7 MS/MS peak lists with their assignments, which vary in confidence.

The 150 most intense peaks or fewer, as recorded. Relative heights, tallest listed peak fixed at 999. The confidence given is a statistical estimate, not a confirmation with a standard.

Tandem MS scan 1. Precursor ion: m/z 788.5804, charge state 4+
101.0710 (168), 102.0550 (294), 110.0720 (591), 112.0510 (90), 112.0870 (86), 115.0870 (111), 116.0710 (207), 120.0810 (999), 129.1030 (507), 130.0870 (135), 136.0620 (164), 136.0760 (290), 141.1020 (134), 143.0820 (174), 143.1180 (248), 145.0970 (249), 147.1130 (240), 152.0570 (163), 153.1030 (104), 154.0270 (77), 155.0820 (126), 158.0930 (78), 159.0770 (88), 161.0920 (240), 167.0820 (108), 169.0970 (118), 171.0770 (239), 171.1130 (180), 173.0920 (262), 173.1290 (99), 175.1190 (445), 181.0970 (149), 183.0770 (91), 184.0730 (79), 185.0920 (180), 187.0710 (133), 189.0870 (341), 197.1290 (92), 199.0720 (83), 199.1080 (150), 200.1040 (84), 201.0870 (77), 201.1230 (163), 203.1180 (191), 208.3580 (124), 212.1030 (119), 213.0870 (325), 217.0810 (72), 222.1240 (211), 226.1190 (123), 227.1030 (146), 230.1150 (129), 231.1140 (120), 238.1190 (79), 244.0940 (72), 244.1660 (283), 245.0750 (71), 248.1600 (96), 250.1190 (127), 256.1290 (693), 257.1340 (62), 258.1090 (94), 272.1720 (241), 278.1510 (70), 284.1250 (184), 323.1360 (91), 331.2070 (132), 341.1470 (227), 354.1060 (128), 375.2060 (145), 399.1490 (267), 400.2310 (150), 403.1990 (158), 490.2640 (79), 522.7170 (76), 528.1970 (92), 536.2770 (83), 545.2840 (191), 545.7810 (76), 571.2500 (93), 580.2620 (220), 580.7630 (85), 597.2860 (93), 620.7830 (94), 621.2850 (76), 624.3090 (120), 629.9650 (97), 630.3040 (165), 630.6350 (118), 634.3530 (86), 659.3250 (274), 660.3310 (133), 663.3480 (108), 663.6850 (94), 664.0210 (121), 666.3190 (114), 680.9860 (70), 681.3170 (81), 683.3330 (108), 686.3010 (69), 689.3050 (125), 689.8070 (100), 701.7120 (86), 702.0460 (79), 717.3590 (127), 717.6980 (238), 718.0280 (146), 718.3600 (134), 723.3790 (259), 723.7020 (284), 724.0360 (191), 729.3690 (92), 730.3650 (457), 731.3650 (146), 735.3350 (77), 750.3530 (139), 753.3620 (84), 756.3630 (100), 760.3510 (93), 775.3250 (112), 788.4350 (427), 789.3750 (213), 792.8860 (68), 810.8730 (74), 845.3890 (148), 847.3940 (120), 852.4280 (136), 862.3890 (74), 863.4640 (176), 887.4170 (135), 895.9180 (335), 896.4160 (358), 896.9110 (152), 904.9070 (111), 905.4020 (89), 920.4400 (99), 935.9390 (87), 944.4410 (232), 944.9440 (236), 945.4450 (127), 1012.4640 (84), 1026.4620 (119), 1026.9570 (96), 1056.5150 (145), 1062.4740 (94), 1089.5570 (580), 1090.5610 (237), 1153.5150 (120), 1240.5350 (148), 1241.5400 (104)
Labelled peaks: y1 at 175.12; y5 at 659.33; y6 at 730.37; y7 at 845.39; y11 at 1153.52; y12 at 1240.54; y12^2 at 620.78; y13^2 at 689.31; y15^2 at 760.35; y16^2 at 810.87; y18^2 at 904.91; b2 at 173.09; b3 at 354.11; y1-NH3 at 158.09; b2-H2O at 155.08; b3-H3PO4 at 256.13; b4-H3PO4 at 403.20; a2 at 145.10; int. GGE at 244.09; int. EAG at 258.11; int. PDA at 284.13; int. PDAD at 399.15; int. PDADE at 528.20; immonium E at 102.06; immonium H at 110.07; immonium R-NH3 at 112.09; immonium F at 120.08; b3-H3PO4 13C at 257.13; y12^2 13C at 621.29; y5 13C at 660.33; y13^2 13C at 689.81; y6 13C at 731.37; y18^2 13C at 905.40; y12 13C at 1241.54
Suggested sequence: TAT[+79.9663]FPDADEAGGESTTAAHSGGGHDAPNWSR with an M+1 precursor
Estimated confidence: 70%
Not ruled out: T[+79.9663]ATFPDADEAGGESTTAAHSGGGHDAPNWSR with an M+1 precursor (prob. 20%)
The site of the modification is ambiguous.

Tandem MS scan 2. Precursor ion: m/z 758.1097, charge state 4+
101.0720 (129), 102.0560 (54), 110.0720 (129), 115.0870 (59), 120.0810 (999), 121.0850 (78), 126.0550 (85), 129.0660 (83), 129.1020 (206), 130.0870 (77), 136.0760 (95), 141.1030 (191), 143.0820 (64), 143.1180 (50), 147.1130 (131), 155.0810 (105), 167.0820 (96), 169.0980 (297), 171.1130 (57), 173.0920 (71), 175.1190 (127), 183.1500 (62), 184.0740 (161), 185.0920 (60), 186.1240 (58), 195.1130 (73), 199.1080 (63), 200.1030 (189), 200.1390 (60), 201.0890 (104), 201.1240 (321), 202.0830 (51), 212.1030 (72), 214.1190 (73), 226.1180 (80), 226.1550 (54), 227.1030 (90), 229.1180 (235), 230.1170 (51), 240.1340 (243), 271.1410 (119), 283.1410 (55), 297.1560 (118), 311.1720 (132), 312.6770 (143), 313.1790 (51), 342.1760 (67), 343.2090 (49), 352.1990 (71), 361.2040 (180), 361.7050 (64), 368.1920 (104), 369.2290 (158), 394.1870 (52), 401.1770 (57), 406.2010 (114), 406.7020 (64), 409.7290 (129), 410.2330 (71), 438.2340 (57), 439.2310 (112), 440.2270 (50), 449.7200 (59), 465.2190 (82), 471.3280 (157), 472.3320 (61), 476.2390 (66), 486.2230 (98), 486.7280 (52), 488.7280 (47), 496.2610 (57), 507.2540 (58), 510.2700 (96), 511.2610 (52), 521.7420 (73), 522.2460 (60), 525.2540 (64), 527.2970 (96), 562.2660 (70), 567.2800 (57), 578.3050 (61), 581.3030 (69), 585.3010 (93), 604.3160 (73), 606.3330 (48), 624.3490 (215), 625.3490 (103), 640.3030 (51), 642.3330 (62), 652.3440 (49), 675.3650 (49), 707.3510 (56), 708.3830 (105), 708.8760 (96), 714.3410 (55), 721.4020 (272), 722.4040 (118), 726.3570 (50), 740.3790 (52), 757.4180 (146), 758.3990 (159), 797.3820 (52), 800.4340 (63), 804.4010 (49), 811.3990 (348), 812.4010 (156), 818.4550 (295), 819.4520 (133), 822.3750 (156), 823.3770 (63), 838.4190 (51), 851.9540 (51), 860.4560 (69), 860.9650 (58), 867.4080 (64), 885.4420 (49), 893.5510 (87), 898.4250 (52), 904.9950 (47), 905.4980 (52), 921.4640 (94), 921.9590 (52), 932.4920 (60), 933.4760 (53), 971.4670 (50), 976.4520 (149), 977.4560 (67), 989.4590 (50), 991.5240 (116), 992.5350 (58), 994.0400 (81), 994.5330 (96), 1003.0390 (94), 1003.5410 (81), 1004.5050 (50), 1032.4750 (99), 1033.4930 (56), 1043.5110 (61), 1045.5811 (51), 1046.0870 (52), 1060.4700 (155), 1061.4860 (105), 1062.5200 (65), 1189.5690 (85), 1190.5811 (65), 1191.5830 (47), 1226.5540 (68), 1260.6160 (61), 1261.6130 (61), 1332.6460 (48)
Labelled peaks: y1 at 147.11; y4 at 471.33; y5 at 652.34; y8 at 991.52; y8^2 at 496.26; b2 at 200.10; b4 at 394.19; b5 at 465.22; b6 at 578.31; b7 at 707.35; b8 at 822.38; b10 at 976.45; b10^2 at 488.73; b11^2 at 562.27; b16^2 at 811.40; y1-H2O at 129.10; y1-NH3 at 130.09; y7-NH3^2 at 439.23; y8-H3PO4 at 893.55; y11-H2O at 1260.62; y11-NH3 at 1261.61; b17-NH3^2 at 867.41; immonium Q at 101.07; immonium E at 102.06; immonium H at 110.07; immonium F at 120.08; immonium F 13C at 121.09; y4 13C at 472.33; b8 13C at 823.38; b10 13C at 977.46; y8 13C at 992.54
Suggested sequence: AQGHAIEDPGFAQVAEQ[+0.9840]TDAPIET[+79.9663]PKVK with an M+1 precursor
Estimated confidence: 30%
Not ruled out: AQGHAIEDPGFAQ[+0.9840]VAEQTDAPIET[+79.9663]PKVK with an M+1 precursor (prob. 30%); AQGHAIEDPGFAQVAEQTDAPIET[+79.9663]PKVK with an M+2 precursor (prob. 25%)
The 1 Da shift has two readings: isotope or deamidation.

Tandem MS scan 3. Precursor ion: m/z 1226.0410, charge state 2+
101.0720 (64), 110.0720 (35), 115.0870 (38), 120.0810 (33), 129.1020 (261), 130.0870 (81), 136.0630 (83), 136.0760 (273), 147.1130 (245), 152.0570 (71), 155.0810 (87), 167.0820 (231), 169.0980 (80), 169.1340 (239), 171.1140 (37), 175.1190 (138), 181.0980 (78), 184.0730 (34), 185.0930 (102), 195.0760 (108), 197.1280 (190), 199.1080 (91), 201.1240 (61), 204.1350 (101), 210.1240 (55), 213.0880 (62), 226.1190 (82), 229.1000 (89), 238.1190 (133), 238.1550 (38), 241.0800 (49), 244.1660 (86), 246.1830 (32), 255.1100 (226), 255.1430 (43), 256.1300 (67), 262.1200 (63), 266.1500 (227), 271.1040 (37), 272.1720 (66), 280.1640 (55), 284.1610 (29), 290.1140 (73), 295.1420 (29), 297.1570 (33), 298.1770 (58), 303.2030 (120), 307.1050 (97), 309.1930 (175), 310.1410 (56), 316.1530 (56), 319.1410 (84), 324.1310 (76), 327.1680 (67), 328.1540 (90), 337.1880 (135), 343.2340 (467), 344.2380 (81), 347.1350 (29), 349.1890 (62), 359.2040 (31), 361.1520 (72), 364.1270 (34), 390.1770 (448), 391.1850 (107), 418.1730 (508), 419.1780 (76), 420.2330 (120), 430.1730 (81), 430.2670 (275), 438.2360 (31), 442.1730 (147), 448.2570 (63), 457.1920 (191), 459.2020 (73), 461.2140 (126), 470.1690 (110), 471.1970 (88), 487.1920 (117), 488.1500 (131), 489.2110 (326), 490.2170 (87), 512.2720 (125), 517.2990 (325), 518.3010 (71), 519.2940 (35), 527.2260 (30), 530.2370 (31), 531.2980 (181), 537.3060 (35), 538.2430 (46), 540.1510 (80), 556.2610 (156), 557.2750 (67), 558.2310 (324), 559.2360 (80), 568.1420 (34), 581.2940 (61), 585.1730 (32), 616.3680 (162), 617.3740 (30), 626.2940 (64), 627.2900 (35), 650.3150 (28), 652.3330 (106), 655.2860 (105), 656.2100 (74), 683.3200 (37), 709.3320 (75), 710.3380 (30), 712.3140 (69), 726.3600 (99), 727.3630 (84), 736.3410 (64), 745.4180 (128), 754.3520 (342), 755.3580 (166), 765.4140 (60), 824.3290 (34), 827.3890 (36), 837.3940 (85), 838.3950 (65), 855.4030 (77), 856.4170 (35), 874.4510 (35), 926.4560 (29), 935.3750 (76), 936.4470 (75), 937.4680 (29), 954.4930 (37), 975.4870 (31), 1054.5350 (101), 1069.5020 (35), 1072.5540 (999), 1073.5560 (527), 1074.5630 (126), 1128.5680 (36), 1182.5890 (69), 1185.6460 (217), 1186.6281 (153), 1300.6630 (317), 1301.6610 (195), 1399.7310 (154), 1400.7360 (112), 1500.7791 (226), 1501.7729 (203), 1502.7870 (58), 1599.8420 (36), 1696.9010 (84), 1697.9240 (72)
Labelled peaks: y1 at 147.11; y2 at 246.18; y3 at 343.23; y4 at 430.27; y5 at 517.30; y6 at 616.37; y8 at 874.45; y10 at 1072.55; y11 at 1185.65; y12 at 1300.66; y13 at 1399.73; y14 at 1500.78; y15 at 1599.84; y16 at 1696.90; y1-H2O at 129.10; y1-NH3 at 130.09; y10-H2O at 1054.54; y20-NH3^2 at 1069.50; b4-H3PO4 at 255.11; b5-H3PO4 at 418.17; b6-H3PO4 at 489.21; b7-H3PO4 at 656.21; a2 at 101.07; int. SPV-H2O at 266.15; int. PVT-H2O at 280.16; int. SPV at 284.16; int. PVT at 298.18; int. TVD at 316.15; int. S[+79.9663]PV at 364.13; int. PTEE at 457.19; int. PVTVD at 512.27; int. PTEEV at 556.26; immonium Y at 136.08; y3 13C at 344.24; b5-H3PO4 13C at 419.18; b6-H3PO4 13C at 490.22; y5 13C at 518.30; y6 13C at 617.37; y10 13C at 1073.56; y10 13C2 at 1074.56; y12 13C at 1301.66; y13 13C at 1400.74; y14 13C at 1501.77; y14 13C2 at 1502.79
Suggested sequence: AGS[+79.9663]GYAS[+79.9663]PVTVDIPTEEVSSPVK with an M+1 precursor
Estimated confidence: 99%
Not ruled out: none
Modifications: phosphorylation on S3 and phosphorylation on S7 | Residues the ladder does not order: A1-S7, P14-T15

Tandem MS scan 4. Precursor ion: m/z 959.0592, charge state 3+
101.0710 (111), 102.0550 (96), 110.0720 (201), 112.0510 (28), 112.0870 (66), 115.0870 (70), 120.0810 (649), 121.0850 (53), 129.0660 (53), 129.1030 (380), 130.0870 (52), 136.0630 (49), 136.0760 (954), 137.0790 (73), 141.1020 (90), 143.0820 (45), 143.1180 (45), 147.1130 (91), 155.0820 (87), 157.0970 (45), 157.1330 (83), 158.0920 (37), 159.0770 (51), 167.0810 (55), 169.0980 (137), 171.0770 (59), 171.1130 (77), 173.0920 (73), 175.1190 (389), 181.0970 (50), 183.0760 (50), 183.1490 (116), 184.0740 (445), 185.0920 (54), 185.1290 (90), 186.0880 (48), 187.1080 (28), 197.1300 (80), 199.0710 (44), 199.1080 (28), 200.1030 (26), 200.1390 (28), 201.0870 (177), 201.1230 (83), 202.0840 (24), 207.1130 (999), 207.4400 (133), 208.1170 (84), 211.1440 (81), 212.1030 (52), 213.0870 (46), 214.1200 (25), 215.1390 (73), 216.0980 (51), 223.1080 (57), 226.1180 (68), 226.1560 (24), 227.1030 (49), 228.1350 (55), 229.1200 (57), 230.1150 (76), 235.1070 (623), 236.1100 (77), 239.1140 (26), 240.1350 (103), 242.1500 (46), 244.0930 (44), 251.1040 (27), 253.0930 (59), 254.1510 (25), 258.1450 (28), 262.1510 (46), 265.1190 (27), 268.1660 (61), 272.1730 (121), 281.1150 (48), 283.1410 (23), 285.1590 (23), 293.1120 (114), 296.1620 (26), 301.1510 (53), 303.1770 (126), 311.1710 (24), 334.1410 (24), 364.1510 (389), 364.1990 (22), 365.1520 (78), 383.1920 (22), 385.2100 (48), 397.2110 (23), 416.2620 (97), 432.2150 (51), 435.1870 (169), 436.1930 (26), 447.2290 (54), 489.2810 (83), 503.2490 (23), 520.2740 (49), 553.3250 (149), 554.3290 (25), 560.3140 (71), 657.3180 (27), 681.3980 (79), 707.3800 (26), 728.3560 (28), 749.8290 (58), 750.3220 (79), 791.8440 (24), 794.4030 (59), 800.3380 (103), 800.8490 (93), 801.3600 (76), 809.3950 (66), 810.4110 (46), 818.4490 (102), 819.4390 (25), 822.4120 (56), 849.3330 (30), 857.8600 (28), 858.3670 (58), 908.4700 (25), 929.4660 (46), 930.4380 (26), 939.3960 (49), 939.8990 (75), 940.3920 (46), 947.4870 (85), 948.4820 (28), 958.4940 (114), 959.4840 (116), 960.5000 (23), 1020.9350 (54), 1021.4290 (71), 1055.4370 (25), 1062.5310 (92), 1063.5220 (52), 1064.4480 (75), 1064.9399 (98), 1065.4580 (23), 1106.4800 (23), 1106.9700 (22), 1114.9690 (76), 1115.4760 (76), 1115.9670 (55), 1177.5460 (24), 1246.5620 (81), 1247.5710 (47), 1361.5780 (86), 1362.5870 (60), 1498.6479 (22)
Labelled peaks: y1 at 175.12; y2 at 303.18; y3 at 416.26; y4 at 553.33; y6 at 818.45; y7 at 947.49; y9 at 1177.55; b2 at 235.11; b3 at 364.15; b4 at 435.19; b14^2 at 849.33; y1-NH3 at 158.09; y7-H2O at 929.47; y7-NH3 at 930.44; y10-H3PO4 at 1246.56; y11-H3PO4 at 1361.58; y12-H3PO4 at 1498.65; y12-H3PO4^2 at 749.83; y15-H3PO4^2 at 939.40; y16-H3PO4^2 at 1020.94; y17-H3PO4^2 at 1064.45; y18-H3PO4^2 at 1114.97; b14-H3PO4^2 at 800.34; b15-H3PO4^2 at 857.86; a2 at 207.11; int. AL-CO at 157.13; int. EA-CO at 173.09; int. EA-H2O at 183.08; int. AL at 185.13; int. LT-H2O at 197.13; int. EA at 201.09; int. LT at 215.14; int. SY-CO at 223.11; int. TH at 239.11; int. LQ at 242.15; int. SY at 251.10; int. HD at 253.09; int. YE-CO at 265.12; int. YE at 293.11; immonium Q at 101.07; immonium E at 102.06; immonium H at 110.07; immonium R-NH3 at 112.09; immonium Y at 136.08; immonium Y 13C at 137.08; a2 13C at 208.12; b2 13C at 236.11; b3 13C at 365.15; b4 13C at 436.19; y4 13C at 554.33; b15-H3PO4^2 13C at 858.37; y15-H3PO4^2 13C at 939.90; y7 13C at 948.48; y16-H3PO4^2 13C at 1021.43; y18-H3PO4^2 13C at 1115.48; y10-H3PO4 13C at 1247.57; y11-H3PO4 13C at 1362.59
Suggested sequence: AYEALTSYYDTHDS[+79.9663]DDEHQHLQR with an M+1 precursor
Estimated confidence: 98%
Not ruled out: none
Modifications: phosphorylation on S14 | Residues the ladder does not order: A1-Y2, L5-S14, H18-Q19

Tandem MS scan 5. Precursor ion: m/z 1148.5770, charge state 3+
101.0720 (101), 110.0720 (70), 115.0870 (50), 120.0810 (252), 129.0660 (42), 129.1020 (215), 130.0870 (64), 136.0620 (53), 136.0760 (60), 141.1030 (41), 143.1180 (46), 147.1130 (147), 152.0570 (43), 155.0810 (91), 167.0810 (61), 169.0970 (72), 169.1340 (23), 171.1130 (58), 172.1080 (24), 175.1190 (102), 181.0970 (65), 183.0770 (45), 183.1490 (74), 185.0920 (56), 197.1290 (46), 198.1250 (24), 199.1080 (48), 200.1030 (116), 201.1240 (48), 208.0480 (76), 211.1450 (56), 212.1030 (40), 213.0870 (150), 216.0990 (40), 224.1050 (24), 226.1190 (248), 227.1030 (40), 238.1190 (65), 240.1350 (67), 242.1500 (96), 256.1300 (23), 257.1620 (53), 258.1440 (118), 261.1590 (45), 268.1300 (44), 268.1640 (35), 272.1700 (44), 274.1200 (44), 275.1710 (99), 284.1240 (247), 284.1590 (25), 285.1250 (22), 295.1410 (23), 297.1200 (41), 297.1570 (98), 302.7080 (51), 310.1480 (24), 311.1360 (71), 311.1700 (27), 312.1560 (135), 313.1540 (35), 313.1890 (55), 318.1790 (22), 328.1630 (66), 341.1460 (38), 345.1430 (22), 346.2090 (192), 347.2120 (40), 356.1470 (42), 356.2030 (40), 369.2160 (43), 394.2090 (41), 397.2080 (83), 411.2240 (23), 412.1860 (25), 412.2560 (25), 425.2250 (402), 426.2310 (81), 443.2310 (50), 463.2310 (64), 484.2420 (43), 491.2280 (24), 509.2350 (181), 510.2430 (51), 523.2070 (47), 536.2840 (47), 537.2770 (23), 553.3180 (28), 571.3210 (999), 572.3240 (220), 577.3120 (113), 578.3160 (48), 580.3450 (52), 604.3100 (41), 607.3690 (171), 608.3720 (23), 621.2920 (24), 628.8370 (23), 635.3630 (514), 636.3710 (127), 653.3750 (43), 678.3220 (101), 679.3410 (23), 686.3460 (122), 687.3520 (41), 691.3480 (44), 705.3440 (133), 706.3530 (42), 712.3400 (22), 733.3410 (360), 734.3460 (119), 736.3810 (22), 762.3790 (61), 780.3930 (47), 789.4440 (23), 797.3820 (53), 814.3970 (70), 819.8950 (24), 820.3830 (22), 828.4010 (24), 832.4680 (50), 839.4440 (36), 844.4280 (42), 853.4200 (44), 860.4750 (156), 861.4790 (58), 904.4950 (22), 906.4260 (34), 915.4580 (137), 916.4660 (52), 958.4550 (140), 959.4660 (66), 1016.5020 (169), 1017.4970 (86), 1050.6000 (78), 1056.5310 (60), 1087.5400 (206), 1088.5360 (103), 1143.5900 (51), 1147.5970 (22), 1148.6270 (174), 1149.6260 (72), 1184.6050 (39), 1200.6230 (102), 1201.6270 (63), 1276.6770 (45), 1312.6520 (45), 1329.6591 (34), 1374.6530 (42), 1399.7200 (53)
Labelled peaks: y1 at 147.11; y6 at 678.32; y12 at 1374.65; b2 at 171.11; b3 at 258.14; b9 at 904.50; y1-H2O at 129.10; y1-NH3 at 130.09; y4-H3PO4 at 412.26; y5-H3PO4^2 at 242.15; y6-H3PO4 at 580.35; y12-H3PO4 at 1276.68; b3-H2O at 240.14; a2 at 143.12; immonium H at 110.07
Suggested sequence: AVSPAVIHEEVQ[+0.9840]SPTLPDVVPEEVELPAS[+79.9663]PVK
Estimated confidence: 40%
Not ruled out: AVSPAVIHEEVQSPTLPDVVPEEVELPAS[+79.9663]PVK with an M+1 precursor (prob. 20%)
The 1 Da shift has two readings: isotope or deamidation.

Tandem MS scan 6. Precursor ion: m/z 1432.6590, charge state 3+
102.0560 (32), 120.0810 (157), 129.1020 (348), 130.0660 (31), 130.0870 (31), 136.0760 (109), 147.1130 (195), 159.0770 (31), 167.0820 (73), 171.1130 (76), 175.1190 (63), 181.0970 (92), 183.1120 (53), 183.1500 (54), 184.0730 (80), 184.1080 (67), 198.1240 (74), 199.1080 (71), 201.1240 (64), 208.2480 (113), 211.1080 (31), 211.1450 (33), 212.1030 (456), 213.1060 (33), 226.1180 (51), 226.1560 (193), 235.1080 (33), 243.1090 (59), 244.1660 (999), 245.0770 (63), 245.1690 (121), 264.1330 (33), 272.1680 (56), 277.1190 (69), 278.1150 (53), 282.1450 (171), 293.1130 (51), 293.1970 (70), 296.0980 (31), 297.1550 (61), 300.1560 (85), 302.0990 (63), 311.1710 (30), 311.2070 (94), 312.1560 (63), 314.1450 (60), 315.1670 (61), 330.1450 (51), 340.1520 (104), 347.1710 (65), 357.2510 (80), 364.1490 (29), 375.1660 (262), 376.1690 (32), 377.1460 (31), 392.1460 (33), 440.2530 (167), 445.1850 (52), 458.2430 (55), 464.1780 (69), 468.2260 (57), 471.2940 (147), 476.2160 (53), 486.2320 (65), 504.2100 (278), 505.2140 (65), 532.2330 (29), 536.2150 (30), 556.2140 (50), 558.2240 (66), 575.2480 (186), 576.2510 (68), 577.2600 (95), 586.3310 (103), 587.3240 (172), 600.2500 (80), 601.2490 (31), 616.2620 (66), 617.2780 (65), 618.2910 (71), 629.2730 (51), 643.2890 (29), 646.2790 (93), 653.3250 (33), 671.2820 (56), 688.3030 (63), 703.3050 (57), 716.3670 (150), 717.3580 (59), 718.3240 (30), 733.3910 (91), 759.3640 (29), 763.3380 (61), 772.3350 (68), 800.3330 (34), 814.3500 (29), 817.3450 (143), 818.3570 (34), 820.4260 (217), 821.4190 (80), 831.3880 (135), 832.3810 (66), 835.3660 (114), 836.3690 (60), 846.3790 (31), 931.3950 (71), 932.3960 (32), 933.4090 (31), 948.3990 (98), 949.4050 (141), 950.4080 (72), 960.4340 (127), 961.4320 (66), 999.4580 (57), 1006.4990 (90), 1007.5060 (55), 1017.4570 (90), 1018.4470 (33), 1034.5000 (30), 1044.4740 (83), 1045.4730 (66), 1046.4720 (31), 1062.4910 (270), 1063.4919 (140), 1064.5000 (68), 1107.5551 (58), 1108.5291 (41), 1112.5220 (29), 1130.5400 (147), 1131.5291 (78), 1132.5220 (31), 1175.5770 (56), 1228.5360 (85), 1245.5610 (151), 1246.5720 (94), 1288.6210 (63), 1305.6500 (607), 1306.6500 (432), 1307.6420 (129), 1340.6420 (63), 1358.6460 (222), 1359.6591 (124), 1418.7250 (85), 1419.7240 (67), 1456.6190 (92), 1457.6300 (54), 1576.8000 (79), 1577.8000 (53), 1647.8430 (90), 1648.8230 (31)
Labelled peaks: y1 at 147.11; y2 at 244.17; y3 at 357.25; y4 at 471.29; y5 at 586.33; y6 at 733.39; y7 at 820.43; y8 at 1006.50; y9 at 1107.56; y11 at 1305.65; y11^2 at 653.33; y12 at 1418.73; y14 at 1576.80; y15 at 1647.84; b2 at 296.10; b6 at 814.35; b9^2 at 558.22; b10 at 1228.54; b12 at 1456.62; y1-H2O at 129.10; y1-NH3 at 130.09; y2-H2O at 226.16; y11-NH3 at 1288.62; b2-H3PO4 at 198.12; b3-H3PO4 at 311.21; b4-H3PO4 at 440.25; b5-H3PO4 at 587.32; b6-H3PO4 at 716.37; b7-H3PO4 at 831.39; b8-H3PO4 at 960.43; b9-H3PO4 at 1017.46; b10-H3PO4 at 1130.54; b11-H3PO4 at 1245.56; b12-H3PO4 at 1358.65; int. AS at 159.08; int. GI at 171.11; int. PT-H2O at 181.10; int. LP-CO at 183.15; int. PN-CO at 184.11; int. PT at 199.11; int. LP at 211.15; int. PN at 212.10; int. SF at 235.11; int. AGN at 243.11; int. ED at 245.08; int. EF at 277.12; int. NY at 278.12; int. EGI-H2O at 282.15; int. YE at 293.11; int. EGI at 300.16; int. DEG at 302.10; int. AAGN at 314.15; int. SGVA at 315.17; int. YEA at 364.15; int. PNY at 375.17; int. FDN at 377.15; int. FED at 392.15; int. SFDN at 464.18; int. TTWS at 476.22; int. PNYE at 504.21; int. WSFD at 536.22; int. PNYEA at 575.25; immonium E at 102.06; immonium F at 120.08; immonium Y at 136.08; int. PN 13C at 213.11; y2 13C at 245.17; int. PNY 13C at 376.17; int. PNYE 13C at 505.21; int. PNYEA 13C at 576.25; b8-H3PO4 13C at 961.43; y8 13C at 1007.51; b11-H3PO4 13C at 1246.57; y11 13C at 1306.65; y11 13C2 at 1307.64; b12-H3PO4 13C at 1359.66; y12 13C at 1419.72; b12 13C at 1457.63; y14 13C at 1577.80
Suggested sequence: KS[+79.9663]IEFEDEGIDLPNYEAAGNMSGVASALPTTWSFDNIPK with an M+2 precursor
Estimated confidence: 85%
Not ruled out: KS[+79.9663]IEFEDEGIDLPN[+0.9840]YEAAGNMSGVASALPTTWSFDNIPK with an M+1 precursor (prob. 5%); KS[+79.9663]IEFEDEGIDLPNYEAAGN[+0.9840]MSGVASALPTTWSFDNIPK with an M+1 precursor (prob. 5%)
The 1 Da shift has two readings: isotope or deamidation.
Modifications: phosphorylation on S2 | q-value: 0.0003 | Residues the ladder does not order: K1-S2, I3-E6, D7-G9, D11-L12, P13-V24, S26-A27, P29-T30

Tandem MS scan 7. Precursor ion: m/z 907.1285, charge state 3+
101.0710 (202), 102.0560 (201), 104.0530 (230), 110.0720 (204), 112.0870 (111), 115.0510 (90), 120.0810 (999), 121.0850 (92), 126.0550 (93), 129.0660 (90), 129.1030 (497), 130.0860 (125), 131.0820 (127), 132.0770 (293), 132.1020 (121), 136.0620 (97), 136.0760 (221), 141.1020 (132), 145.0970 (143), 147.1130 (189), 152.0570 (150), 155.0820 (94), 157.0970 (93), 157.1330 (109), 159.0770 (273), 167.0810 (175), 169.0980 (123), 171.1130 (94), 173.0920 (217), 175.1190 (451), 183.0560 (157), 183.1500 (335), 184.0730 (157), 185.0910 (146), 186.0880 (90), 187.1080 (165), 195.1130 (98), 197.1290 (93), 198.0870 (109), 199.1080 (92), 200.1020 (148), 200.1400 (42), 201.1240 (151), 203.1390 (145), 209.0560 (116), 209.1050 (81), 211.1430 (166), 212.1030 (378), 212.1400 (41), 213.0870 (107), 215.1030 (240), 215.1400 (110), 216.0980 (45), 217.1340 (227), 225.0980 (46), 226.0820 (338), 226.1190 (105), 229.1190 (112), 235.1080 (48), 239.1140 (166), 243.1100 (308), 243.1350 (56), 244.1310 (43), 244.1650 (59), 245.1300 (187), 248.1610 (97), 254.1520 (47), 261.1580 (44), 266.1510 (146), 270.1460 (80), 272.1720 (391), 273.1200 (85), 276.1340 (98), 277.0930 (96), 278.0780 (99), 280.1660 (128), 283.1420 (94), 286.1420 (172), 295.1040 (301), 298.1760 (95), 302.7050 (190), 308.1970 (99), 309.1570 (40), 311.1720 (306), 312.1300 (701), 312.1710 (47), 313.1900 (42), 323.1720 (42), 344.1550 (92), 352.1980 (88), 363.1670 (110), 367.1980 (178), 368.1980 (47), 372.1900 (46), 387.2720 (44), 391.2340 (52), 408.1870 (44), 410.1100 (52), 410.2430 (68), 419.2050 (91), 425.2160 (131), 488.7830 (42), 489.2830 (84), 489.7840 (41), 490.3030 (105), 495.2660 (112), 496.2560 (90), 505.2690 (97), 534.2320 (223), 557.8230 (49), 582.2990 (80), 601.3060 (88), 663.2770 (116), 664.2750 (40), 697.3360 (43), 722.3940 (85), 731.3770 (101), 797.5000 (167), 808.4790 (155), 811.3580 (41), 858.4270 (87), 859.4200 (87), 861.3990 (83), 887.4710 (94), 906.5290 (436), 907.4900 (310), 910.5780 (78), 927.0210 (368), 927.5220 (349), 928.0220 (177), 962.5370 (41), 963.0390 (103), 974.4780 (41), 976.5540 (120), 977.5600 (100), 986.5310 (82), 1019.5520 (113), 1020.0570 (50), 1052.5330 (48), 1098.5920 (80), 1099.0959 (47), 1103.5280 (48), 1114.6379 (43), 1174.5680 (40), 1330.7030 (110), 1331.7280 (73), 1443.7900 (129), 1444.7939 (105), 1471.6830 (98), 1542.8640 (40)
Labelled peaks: y1 at 147.11; y2 at 248.16; y4 at 505.27; y6 at 731.38; y7 at 887.47; y8 at 986.53; y9 at 1114.64; y9^2 at 557.82; y11 at 1330.70; y12 at 1443.79; y12^2 at 722.39; y13 at 1542.86; y16^2 at 927.02; y17^2 at 962.54; y18^2 at 1019.55; y20^2 at 1098.59; b2 at 243.11; b3 at 410.11; y1-H2O at 129.10; y1-NH3 at 130.09; b2-H2O at 225.10; b2-NH3 at 226.08; b3-H3PO4 at 312.13; b4-H3PO4 at 425.22; b7-H3PO4 at 697.34; b14-H2O at 1471.68; immonium Q at 101.07; immonium E at 102.06; immonium R-NH3 at 112.09; y16^2 13C at 927.52; y16^2 13C2 at 928.02; y17^2 13C at 963.04; y18^2 13C at 1020.06; y20^2 13C at 1099.10; y12 13C at 1444.79
Suggested sequence: NQS[+79.9663]LSANAPNVVLTDKVRPEWATK with an M+1 precursor
Estimated confidence: 85%
Not ruled out: NQSLS[+79.9663]ANAPNVVLTDKVRPEWATK with an M+1 precursor (prob. 10%)
The site of the modification is ambiguous.
Modifications: phosphorylation on S3 | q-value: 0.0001 | Residues the ladder does not order: N1-Q2, S5-A6, P9-V11, T14-D15, P19-E20, W21-A22

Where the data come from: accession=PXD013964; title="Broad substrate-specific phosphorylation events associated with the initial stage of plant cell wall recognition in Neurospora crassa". Organism of origin: Neurospora crassa. The sample was digested using trypsin. Analysis was carried out on Q Exactive.